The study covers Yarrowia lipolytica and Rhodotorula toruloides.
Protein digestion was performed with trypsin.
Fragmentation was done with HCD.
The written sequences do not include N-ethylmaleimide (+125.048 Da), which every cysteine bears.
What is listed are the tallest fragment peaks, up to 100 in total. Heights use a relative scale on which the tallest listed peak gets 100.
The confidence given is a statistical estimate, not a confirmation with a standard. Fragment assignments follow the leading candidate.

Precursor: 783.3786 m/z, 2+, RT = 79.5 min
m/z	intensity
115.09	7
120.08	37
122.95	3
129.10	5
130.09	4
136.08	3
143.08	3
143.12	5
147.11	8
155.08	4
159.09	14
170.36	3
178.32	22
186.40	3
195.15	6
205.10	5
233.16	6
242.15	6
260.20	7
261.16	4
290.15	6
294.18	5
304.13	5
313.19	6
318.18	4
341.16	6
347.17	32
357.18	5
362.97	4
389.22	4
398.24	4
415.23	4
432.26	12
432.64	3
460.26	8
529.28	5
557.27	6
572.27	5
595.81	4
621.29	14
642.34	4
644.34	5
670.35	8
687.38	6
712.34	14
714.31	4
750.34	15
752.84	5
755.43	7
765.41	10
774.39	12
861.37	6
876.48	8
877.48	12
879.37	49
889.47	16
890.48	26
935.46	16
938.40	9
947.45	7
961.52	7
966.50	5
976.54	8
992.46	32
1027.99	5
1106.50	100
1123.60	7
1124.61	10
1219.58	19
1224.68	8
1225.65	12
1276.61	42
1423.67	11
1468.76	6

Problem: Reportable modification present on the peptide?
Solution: No, there is none to report.

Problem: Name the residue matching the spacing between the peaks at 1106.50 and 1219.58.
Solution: Difference 113.08, in line with leucine or isoleucine (L/I) (residue mass 113.08).

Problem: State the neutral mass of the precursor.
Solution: The value is 1564.743 Da, the product of (m/z − 1.00728) and 2.

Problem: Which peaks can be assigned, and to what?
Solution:
y1 +K 147.11
y2 +L 260.20
y5 +MDD 621.29
y6 +E 750.34
y7 +E 879.37
y8 +I 992.46
y9 +N 1106.50
y10 +I 1219.58
y11 +G 1276.61
y12 +F 1423.67
y12 2+ 712.34
b2 +AA 143.08
b3 +F 290.15
b4 +G 347.17
b5 +I 460.26
b7 +NI 687.38
y1-H2O 129.10
y1-NH3 130.09
y7-H2O 861.37
b6-NH3 557.27
b7-NH3 670.35
a2 115.09
a5 432.26
int. FG 205.10
int. NIE 357.18
int. AFGI 389.22
int. GINI 398.24
immonium F 120.08

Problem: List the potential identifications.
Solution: AAFGINIEEMDDLK, 99%

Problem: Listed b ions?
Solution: b2, b3, b4, b5 and b7.

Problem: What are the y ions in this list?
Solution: y1, y2, y5, y6, y7, y8, y9, y10, y11 and y12.

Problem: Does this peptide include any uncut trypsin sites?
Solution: Count: 0.

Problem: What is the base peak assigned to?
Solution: That's y9 at m/z 1106.50, in other words the last 9 residues (NIEEMDDLK), charge 1+.